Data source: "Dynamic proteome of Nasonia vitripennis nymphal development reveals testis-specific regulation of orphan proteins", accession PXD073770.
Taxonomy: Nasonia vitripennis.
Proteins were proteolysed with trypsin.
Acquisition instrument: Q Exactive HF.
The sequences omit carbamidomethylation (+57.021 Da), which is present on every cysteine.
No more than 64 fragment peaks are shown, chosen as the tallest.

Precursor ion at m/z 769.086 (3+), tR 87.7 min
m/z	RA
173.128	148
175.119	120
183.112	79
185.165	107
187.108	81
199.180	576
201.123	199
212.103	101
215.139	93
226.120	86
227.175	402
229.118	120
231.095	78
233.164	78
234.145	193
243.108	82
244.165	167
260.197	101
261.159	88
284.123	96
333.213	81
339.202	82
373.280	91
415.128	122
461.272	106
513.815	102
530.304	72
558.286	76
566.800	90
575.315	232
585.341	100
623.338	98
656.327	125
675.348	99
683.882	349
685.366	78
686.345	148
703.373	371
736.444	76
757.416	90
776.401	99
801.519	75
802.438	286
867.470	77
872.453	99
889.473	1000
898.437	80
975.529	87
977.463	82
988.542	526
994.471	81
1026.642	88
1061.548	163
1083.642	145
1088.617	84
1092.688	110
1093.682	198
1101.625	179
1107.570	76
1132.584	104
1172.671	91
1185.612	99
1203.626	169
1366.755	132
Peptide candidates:
  VTLSDYLFPGEGPQESLVLLK: 90%
Mods: none
Elemental formula: C107H169N23O33
Matched intensity: 15%
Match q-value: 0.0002
Taxon: Nasonia vitripennis
Observed mass: 2304.236 Da
Residues the ladder does not order: V1-T2, L3-L7, P9-E11, P13-V18, L20-K21
Annotation: 260.20 y(2) | 373.28 y(3) | 513.82 y(9) 2+ | 1083.64 y(10) | 1366.76 y(13) | 683.88 y(13) 2+ | 757.42 y(14) 2+ | 201.12 b(2) | 183.11 b(2)-H2O | 173.13 a(2)
Another precursor seems to contribute: LIFSSIDGLDAALVSVQNQVSK, charge 3, m/z 768.75; its peaks: 227.18 b(2) | 234.15 y(2) | 333.21 y(3) | 461.27 b(4) | 575.32 y(5) | 703.37 y(6) | 802.44 y(7) | 889.47 y(8) | 988.54 y(9) | 1061.55 b(10) | 1101.63 y(10) | 1132.58 b(11) | 1203.63 b(12)